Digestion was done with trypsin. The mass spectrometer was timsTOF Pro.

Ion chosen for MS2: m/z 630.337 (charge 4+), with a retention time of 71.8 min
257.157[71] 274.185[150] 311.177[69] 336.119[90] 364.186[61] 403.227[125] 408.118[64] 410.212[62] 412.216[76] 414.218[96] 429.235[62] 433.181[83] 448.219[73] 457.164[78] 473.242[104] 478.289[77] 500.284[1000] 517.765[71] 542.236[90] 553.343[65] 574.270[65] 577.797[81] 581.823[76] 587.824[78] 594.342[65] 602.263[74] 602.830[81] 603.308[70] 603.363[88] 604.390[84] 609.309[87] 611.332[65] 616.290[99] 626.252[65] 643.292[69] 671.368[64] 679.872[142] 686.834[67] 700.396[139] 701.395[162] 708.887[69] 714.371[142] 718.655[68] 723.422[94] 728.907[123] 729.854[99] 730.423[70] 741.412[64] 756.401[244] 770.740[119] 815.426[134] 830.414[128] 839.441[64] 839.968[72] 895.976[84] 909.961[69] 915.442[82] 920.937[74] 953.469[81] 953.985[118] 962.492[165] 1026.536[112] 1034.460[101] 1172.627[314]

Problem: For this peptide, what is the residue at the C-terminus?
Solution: Arginine [R].

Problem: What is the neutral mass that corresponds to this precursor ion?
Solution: 2517.319 Da, where the mass equals 4 times (m/z − 1.00728).

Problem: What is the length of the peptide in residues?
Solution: The peptide has 22 residues.

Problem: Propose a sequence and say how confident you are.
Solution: LVDKEENSFVGKPLFDSLPEVR
Reliability: high, 99%
Competing matches: none in contention

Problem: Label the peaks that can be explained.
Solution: 257.157 (y2-NH3), 274.185 (y2), 403.227 (y3), 448.219 (NSFV internal), 473.242 (y8-NH3++), 500.284 (y4), 700.396 (y6), 714.371 (b6), 728.907 (y13++), 815.426 (y7), 909.961 (b16++), 915.442 (b8), 953.469 (b17++), 962.492 (y8), 1172.627 (y10)

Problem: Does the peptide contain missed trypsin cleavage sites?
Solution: missed=1; after K4.

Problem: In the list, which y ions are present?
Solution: y2, y3, y4, y6, y7, y8, y10 and y13.